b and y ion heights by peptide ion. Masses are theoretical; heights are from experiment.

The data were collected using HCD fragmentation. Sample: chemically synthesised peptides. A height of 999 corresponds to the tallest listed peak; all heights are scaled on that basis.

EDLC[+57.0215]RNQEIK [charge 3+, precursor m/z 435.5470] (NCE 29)
147.113,503 = y1
260.197,336 = y2
389.239,37 = y3
394.225,430 = y6(2+)
474.240,999 = y7(2+)
517.298,28 = y4
530.782,750 = y8(2+)
588.296,187 = y9(2+)
631.341,121 = y5
788.336,31 = b6
916.394,42 = b7

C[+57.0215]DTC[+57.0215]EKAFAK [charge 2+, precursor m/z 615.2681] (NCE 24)
147.113,484 = y1
218.150,500 = y2
276.065,557 = b2
365.218,225 = y3
377.113,250 = b3
436.255,314 = y4
477.739,999 = y8(2+)
535.253,179 = y9(2+)
564.350,244 = y5
666.186,196 = b5
693.393,164 = y6
853.424,325 = y7
865.318,236 = b7
954.471,616 = y8
1012.386,295 = b8
1069.498,54 = y9
1083.423,558 = b9

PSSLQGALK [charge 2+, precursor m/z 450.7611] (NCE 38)
147.113,731 = y1
185.092,306 = b2
260.197,343 = y2
272.124,125 = b3
315.203,60 = y6(2+)
331.234,211 = y3
385.208,71 = b4
388.255,594 = y4
513.267,70 = b5
516.314,257 = y5
570.288,80 = b6
629.398,188 = y6
716.430,379 = y7
803.462,999 = y8

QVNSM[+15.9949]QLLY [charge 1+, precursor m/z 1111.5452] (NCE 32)
182.081,122 = y1
228.134,451 = b2
342.177,420 = b3
429.209,369 = b4
576.245,999 = b5
704.303,316 = b6
817.387,311 = b7

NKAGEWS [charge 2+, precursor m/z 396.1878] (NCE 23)
106.050,999 = y1
243.145,189 = b2
292.129,538 = y2
314.182,206 = b3
343.666,139 = b6(2+)
500.246,894 = b5
549.230,111 = y5
677.325,72 = y6
686.326,569 = b6

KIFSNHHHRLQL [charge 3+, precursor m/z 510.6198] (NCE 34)
132.102,28 = y1
242.186,37 = b2
260.160,17 = y2
333.706,50 = y5(2+)
364.198,9 = b6(2+)
373.245,13 = y3
389.255,7 = b3
402.235,237 = y6(2+)
432.727,19 = b7(2+)
470.765,101 = y7(2+)
527.786,47 = y8(2+)
529.346,119 = y4
571.302,185 = y9(2+)
590.330,10 = b5
644.837,999 = y10(2+)
666.405,376 = y5
699.879,10 = b11(2+)
701.379,614 = y11(2+)
727.389,58 = b6
803.464,158 = y6
864.448,8 = b7
940.522,23 = y7
1054.565,7 = y8
1141.597,12 = y9

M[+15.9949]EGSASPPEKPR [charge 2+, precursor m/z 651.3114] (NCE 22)
272.172,213 = y2
277.085,207 = b2
334.107,92 = b3
400.267,155 = y3
421.139,186 = b4
492.176,154 = b5
513.272,256 = y10(2+)
579.208,404 = b6
626.362,98 = y5
723.415,999 = y6
810.447,441 = y7
881.484,217 = y8
902.356,138 = b9
968.516,117 = y9
1025.537,196 = y10
1030.451,119 = b10